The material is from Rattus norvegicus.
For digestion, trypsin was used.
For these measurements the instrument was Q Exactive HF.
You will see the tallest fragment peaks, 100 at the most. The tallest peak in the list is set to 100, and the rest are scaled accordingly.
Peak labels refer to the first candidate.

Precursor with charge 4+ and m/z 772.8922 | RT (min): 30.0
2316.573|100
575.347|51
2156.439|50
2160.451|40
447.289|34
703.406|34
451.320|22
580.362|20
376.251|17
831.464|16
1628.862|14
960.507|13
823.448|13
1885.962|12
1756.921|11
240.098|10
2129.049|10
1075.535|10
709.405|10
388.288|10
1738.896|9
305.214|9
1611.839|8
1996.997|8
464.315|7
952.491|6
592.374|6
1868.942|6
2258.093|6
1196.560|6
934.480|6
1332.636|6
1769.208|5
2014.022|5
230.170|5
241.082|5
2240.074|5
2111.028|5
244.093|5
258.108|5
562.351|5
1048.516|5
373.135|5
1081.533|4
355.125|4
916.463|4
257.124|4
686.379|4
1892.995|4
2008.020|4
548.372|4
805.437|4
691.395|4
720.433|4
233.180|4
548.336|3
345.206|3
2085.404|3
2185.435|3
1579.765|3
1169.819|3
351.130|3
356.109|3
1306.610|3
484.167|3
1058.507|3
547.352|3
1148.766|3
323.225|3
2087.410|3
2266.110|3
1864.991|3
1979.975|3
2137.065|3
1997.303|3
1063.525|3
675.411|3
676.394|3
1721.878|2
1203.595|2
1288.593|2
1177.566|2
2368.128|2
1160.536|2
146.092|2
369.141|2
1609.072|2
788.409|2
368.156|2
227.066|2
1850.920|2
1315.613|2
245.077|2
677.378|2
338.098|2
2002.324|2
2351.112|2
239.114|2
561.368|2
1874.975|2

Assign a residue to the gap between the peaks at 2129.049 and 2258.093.
Delta = 129.044; match: glutamate (E) (residue mass 129.043).

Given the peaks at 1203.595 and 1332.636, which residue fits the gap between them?
The residue matching the gap of 129.041 is glutamate (E), residue mass 129.043.

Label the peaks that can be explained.
* 451.320 = y1
* 580.362 = y2
* 709.405 = y3
* 823.448 = y4
* 952.491 = y5
* 1081.533 = y6
* 1196.560 = y7
* 1628.862 = y8
* 1756.921 = y9
* 1885.962 = y10
* 2014.022 = y11
* 2129.049 = y12
* 2258.093 = y13
* 376.251 = b1
* 447.289 = b2
* 575.347 = b3
* 703.406 = b4
* 831.464 = b5
* 960.507 = b6
* 1075.535 = b7
* 1203.595 = b8
* 1332.636 = b9
* 1892.995 = b11
* 2008.020 = b12
* 2137.065 = b13
* 2266.110 = b14
* 562.351 = y2-H2O
* 691.395 = y3-H2O
* 805.437 = y4-H2O
* 934.480 = y5-H2O
* 1063.525 = y6-H2O
* 1611.839 = y8-NH3
* 1738.896 = y9-H2O
* 1868.942 = y10-NH3
* 1996.997 = y11-NH3
* 2111.028 = y12-H2O
* 2240.074 = y13-H2O
* 2368.128 = y14-H2O
* 686.379 = b4-NH3
* 1058.507 = b7-NH3
* 1315.613 = b9-NH3
* 1874.975 = b11-H2O
* 547.352 = a3
* 675.411 = a4
* 1864.991 = a11
* 227.066 = internal ED-H2O
* 240.098 = internal QE-H2O
* 244.093 = internal DQ
* 245.077 = internal ED
* 257.124 = internal QQ
* 258.108 = internal QE
* 355.125 = internal QED-H2O
* 373.135 = internal QED
* 548.336 = internal K(+304.21)D
* 561.368 = internal QK(+304.21)
* 676.394 = internal QK(+304.21)D
* 677.378 = internal K(+304.21)DE
* 305.214 = tag ion

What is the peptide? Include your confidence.
(+304.21)-AAQQQEDQEQK(+304.21)DEENEEK(+304.21)
Estimated confidence: very high, 99%

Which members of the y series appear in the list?
y1, y2, y3, y4, y5, y6, y7, y8, y9, y10, y11, y12 and y13.

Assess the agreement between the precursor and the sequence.
Theoretical m/z 772.8926; mass error -0.6 ppm.

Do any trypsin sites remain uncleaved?
missed=1; after K11.

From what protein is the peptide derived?
Immunoglobulin-binding protein 1 (Igbp1, O08836), residues 297 to 314.